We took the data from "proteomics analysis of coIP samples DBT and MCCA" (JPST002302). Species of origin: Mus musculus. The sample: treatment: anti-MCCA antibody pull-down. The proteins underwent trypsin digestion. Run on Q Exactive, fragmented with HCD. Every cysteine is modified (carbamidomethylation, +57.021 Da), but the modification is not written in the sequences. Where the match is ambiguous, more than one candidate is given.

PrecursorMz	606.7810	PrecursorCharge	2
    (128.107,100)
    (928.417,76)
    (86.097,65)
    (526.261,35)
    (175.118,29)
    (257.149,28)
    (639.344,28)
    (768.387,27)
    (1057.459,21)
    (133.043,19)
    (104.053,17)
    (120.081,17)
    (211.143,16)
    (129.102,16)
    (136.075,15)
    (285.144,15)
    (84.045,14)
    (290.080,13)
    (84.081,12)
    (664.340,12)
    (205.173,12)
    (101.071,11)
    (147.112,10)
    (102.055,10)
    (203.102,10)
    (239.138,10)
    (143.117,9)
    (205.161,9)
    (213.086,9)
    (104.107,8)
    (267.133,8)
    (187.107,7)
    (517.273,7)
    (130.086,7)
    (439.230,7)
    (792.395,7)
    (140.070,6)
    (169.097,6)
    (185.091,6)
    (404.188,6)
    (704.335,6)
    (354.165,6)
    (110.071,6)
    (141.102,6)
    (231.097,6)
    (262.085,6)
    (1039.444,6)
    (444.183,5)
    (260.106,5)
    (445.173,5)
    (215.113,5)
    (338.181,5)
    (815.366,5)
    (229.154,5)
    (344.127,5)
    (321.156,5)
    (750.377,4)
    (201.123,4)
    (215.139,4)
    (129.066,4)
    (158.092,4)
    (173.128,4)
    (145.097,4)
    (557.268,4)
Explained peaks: 175.118 (y1 +R); 338.181 (y2 +Y); 439.230 (y3 +T); 526.261 (y4 +S); 639.344 (y5 +I); 768.387 (y6 +E); 928.417 (y7 +C); 1057.459 (y8 +E); 285.144 (b2 +(+42.01)-LE); 445.173 (b3 +C); 158.092 (y1-NH3); 321.156 (y2-NH3); 750.377 (y6-H2O); 1039.444 (y8-H2O); 267.133 (b2-H2O); 128.107 (a1); 257.149 (a2); 173.128 (int(IS-CO)); 201.123 (int(IS)); 262.085 (int(EC-CO)); 290.080 (int(EC)); 84.045 (immonium E-H2O); 86.097 (immonium L/I); 102.055 (immonium E); 133.043 (immonium C(cam)); 136.075 (immonium Y)
What it could be:
#1 (+42.01)-LECEISTYR (very likely, 85%)
PTMs: acetylation on the N-terminus | Theoretical neutral mass: 1211.5492 Da | Explained intensity: 64% | Backbone bonds with an ion: 8 of 8 | Measured neutral mass: 1211.547 Da | Order taken from the database: none